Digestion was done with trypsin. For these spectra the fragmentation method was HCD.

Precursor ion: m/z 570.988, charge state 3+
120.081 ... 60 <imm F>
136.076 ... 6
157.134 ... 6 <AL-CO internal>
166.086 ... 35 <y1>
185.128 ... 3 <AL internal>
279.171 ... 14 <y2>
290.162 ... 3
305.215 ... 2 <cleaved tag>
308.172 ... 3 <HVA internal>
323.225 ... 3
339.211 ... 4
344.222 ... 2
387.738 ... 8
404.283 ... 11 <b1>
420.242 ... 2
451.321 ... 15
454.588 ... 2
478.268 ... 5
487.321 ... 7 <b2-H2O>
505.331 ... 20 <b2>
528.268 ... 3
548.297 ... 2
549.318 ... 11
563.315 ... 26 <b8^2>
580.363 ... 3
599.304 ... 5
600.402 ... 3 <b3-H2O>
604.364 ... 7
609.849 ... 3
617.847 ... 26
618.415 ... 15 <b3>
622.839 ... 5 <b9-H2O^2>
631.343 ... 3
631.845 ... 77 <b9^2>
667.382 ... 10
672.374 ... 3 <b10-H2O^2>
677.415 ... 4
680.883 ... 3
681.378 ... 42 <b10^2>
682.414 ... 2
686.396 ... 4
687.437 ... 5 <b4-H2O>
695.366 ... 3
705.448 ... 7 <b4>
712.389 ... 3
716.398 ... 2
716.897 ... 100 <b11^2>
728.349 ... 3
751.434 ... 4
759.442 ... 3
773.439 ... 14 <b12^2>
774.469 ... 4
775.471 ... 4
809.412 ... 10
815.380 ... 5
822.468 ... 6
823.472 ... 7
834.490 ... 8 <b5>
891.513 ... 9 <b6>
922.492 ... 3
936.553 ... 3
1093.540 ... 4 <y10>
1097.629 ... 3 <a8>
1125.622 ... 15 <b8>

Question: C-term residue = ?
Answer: That is phenylalanine (F).

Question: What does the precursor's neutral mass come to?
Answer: From (m/z − 1.00728) × 3 we get 1709.942 Da.

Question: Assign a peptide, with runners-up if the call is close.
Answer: (tmtpro)-VTLSEGPHHVALF
P(correct): 0.99

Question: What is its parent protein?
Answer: Dynamin-like GTPase OPA1, mitochondrial (Opa1, P58281), residues 329 to 341; it is shared, with other genes numbering 1.

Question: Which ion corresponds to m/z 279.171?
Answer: At m/z 279.171 the ion is y2, which denotes the last 2 residues (LF), charge 1+.